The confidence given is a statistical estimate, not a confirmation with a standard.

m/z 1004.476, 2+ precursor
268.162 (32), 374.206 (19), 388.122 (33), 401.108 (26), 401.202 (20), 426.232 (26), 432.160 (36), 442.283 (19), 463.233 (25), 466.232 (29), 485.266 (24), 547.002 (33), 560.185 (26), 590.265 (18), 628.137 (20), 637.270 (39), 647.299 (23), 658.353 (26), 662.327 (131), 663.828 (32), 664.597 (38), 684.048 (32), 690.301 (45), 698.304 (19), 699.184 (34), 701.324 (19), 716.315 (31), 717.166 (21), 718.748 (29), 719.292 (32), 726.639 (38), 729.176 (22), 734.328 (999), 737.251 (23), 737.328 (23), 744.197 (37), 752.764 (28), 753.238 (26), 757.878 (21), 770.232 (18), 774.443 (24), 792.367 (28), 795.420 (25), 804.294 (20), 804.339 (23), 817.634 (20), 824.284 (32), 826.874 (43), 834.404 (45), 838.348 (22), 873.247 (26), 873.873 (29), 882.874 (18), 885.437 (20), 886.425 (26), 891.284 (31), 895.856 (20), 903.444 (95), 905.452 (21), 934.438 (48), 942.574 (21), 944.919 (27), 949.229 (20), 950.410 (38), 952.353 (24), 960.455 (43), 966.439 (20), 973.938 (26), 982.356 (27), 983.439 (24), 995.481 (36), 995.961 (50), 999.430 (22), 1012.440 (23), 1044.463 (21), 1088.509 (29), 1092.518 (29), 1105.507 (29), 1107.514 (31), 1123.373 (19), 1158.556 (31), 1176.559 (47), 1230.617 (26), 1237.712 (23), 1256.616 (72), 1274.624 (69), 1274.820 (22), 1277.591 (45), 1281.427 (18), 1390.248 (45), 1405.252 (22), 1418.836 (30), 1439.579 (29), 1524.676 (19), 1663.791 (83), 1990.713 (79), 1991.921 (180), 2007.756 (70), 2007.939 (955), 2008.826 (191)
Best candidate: ILEEM[Oxidation]VTAGNTVPGDGSSSK
Probability: 0.90
Modifications: oxidation on M5
Monoisotopic mass: 2006.9467 Da
Matched intensity: 49%
Observed mass: 2006.937 Da
Residues the ladder does not order: I1-E3, M5-V6, T11-V12, G14-K20
Ions assigned: 485.27: b4 | 637.27: y7 | 716.32: y8-H2O | 734.33: y8 | 826.87: y17++ | 882.87: y18-NH3++ | 885.44: b8-H2O | 903.44: b8 | 934.44: y10 | 960.46: b9 | 995.48: p-H2O++ | 995.96: p-NH3++ | 1105.51: y12 | 1176.56: y13 | 1256.62: b12-H2O | 1274.62: b12 | 1277.59: y14 | 2007.94: p

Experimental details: Proteins were proteolysed with trypsin. MS used: timsTOF Pro.